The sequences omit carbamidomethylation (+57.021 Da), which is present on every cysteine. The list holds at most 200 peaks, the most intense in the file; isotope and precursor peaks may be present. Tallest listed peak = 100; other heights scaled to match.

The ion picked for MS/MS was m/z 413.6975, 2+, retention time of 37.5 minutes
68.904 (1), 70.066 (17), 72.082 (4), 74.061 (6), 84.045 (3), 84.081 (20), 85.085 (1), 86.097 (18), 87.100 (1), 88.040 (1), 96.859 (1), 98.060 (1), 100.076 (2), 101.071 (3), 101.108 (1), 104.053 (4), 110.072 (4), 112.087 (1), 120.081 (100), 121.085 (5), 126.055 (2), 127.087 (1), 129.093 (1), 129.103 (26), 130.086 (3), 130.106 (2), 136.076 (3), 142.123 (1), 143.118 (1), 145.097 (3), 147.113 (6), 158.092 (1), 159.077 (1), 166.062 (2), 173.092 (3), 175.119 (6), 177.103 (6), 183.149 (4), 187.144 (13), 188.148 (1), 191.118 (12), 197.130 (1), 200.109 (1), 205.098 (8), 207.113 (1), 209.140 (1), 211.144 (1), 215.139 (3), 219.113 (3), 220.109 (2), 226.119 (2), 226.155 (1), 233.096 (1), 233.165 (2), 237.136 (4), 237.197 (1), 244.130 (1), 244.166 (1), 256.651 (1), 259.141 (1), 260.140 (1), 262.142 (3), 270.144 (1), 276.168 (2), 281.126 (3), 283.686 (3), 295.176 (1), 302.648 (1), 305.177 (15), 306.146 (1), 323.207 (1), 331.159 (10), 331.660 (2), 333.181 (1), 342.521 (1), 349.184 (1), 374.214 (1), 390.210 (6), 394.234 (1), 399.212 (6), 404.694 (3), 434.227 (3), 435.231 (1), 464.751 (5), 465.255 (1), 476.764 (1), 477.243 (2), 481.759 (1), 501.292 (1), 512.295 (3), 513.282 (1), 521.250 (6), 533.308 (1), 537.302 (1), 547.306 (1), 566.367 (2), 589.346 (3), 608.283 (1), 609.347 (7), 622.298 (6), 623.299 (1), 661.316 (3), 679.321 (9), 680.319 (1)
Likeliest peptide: FGTMNTR - 99%
Precursor mass error: +0.2 ppm
Share of listed intensity explained: 43%
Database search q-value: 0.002
Observed mass: 825.380 Da
Order taken from the database: none
Fragment annotation:
Imm-T	74.061
Imm-M	104.053
Imm-R-NH3	112.087
Imm-F	120.081
Imm-F 13C	121.085
y1-NH3	158.092
int GT	159.077
y1	175.119
a2	177.103
b2	205.098
int TM	233.096
y2-NH3	259.141
y2	276.168
y5-H2O²⁺	302.648
b3	306.146
y6-H2O²⁺	331.159
y6-H2O²⁺ 13C	331.660
y3	390.210
parent-H2O²⁺	404.694
y4	521.250
y5	622.298
y5 13C	623.299
y6-H2O	661.316
y6	679.321
y6 13C	680.319

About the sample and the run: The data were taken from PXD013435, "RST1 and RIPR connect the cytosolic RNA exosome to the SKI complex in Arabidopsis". Sample source (organism): Arabidopsis thaliana. Proteins were cut into peptides with trypsin. What were the spectra measured on? Q Exactive.